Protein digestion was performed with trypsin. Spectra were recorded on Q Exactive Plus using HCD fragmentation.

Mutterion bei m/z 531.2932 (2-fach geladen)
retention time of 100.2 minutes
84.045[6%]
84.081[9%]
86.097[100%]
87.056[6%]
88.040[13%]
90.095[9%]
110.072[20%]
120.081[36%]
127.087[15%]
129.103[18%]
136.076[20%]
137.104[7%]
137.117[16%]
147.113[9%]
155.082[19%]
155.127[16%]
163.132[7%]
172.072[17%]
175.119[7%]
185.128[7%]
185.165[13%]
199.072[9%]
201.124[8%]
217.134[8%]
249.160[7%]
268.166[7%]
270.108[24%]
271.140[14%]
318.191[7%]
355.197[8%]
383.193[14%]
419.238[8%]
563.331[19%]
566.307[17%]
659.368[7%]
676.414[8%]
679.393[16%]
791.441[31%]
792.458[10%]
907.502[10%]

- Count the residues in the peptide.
  It contains 10 residues.

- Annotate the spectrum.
  86.097 L/I immonium; 87.056 a1; 88.040 D immonium; 120.081 F immonium; 172.072 b2; 175.119 y1; 271.140 b3; 563.331 y5; 676.414 y6; 791.441 y7

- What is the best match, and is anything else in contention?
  {"NGVDLGIAFR": "99%"}